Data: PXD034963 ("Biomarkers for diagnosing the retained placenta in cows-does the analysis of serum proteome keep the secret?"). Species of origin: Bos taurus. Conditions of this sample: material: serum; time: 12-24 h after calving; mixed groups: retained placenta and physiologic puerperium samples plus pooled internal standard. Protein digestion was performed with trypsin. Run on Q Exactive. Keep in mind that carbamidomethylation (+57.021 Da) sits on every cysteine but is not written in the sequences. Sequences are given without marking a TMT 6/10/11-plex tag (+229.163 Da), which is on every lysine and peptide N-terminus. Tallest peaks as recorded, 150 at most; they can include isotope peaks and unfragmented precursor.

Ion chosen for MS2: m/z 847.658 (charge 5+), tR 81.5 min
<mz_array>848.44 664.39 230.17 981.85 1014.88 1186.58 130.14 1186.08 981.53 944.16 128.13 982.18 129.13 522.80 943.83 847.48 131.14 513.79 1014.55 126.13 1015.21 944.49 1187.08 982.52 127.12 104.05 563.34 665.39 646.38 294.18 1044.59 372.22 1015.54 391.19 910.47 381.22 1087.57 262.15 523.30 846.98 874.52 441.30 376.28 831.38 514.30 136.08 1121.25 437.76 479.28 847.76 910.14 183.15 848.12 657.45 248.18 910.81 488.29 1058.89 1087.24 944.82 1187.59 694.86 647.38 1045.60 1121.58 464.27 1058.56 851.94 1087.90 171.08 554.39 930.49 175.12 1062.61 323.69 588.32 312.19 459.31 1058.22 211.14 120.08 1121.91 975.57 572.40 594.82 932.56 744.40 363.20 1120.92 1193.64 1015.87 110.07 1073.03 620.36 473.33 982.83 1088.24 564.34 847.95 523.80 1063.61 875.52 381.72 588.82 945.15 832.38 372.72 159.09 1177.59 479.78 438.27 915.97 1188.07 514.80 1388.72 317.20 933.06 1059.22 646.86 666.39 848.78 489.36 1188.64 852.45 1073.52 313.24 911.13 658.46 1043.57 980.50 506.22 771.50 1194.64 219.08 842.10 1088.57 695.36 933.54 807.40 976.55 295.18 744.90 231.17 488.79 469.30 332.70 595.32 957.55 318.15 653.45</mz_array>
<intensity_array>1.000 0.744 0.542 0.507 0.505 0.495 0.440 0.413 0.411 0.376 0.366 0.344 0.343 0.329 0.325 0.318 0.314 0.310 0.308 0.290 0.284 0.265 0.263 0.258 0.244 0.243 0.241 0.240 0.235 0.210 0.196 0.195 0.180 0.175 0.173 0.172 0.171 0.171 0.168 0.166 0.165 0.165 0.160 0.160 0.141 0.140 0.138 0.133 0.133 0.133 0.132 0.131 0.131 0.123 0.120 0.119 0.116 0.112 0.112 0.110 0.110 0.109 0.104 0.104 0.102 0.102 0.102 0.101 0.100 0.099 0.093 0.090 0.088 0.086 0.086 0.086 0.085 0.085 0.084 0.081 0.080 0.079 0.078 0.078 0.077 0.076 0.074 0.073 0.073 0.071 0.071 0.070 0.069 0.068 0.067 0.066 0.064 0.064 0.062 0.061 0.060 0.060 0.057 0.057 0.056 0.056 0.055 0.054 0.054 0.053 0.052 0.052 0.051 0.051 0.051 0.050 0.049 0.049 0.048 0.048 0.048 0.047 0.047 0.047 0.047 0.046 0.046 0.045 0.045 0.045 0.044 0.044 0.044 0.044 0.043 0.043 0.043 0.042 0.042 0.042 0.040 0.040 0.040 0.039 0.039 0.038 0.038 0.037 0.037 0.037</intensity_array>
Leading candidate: SFVTPLTSMVITKPEGQEQSQVAEKPVEDESR [99%]
Modifications: only the fixed ones
Chemical formula: C176[13C]12H308N43[15N]3O61S
Calculated monoisotopic mass: 4233.2447 Da
Bonds covered: 24 of 31
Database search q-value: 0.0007
From protein: Inter-alpha-trypsin inhibitor heavy chain H4 (ITIH4, Q3T052)
Location: 584-615
Organism: Bos taurus
Neutral mass: 4233.254 Da
Termini: one end was not made by the enzyme
Order not fixed by the main ion series: P5-L6, P14-E15, G16-Q17, S20-Q21, A23-E24, P26-E28
Peaks accounted for:
664.39 → b(4)
230.17 → cleaved tag
981.85 → y(22)(3+)+i
1014.88 → y(23)(3+)+i
1186.58 → y(19)(2+)+i
130.14 → tag reporter
1186.08 → y(19)(2+)
981.53 → y(22)(3+)
944.16 → y(21)(3+)+i
128.13 → tag reporter
982.18 → y(22)(3+)+2i
129.13 → tag reporter
943.83 → y(21)(3+)
131.14 → tag reporter
1014.55 → y(23)(3+)
126.13 → tag reporter
1015.21 → y(23)(3+)+2i
944.49 → y(21)(3+)+2i
1187.08 → y(19)(2+)+2i
982.52 → y(22)(3+)+3i
127.12 → tag reporter
104.05 → imm(M)
563.34 → b(3)
665.39 → b(4)+i
646.38 → b(4)-H2O
294.18 → internal-TPL-H2O
1044.59 → b(8)-H2O
1015.54 → y(23)(3+)+3i
391.19 → y(3)
910.47 → y(20)(3+)+i
1087.57 → y(25)(3+)+i
262.15 → y(2)
874.52 → b(6)
441.30 → internal-TK-H2O
831.38 → y(7)
1121.25 → y(26)(3+)+i
910.14 → y(20)(3+)
183.15 → internal-PL-CO
910.81 → y(20)(3+)+2i
1058.89 → y(24)(3+)+2i
1087.24 → y(25)(3+)
944.82 → y(21)(3+)+3i
1187.59 → y(19)(2+)+3i
694.86 → y(10)(2+)
647.38 → b(4)-H2O+i
1045.60 → b(8)-H2O+i
1121.58 → y(26)(3+)+2i
464.27 → b(2)
1058.56 → y(24)(3+)+i
851.94 → y(13)(2+)
1087.90 → y(25)(3+)+2i
554.39 → internal-KPV
175.12 → y(1)
1062.61 → b(8)
312.19 → internal-TPL
459.31 → internal-TK
1058.22 → y(24)(3+)
211.14 → internal-PL
120.08 → imm(F)
1121.91 → y(26)(3+)+3i
975.57 → b(7)
572.40 → internal-ITK
594.82 → y(8)(2+)
932.56 → b(13)(2+)
744.40 → y(11)(2+)
1120.92 → y(26)(3+)
1193.64 → b(9)
1073.03 → y(17)(2+)
564.34 → b(3)+i
1063.61 → b(8)+i
875.52 → b(6)+i
832.38 → y(7)+i
915.97 → y(14)(2+)
1388.72 → y(10)
317.20 → b(1)
933.06 → b(13)(2+)+i
1059.22 → y(24)(3+)+3i
666.39 → b(4)+2i
1188.64 → y(8)
852.45 → y(13)(2+)+i
980.50 → y(15)(2+)
506.22 → y(4)
219.08 → internal-SM
695.36 → y(10)(2+)+i
295.18 → internal-TPL-H2O+i
744.90 → y(11)(2+)+i
231.17 → cleaved tag+i
595.32 → y(8)(2+)+i
318.15 → internal-SMV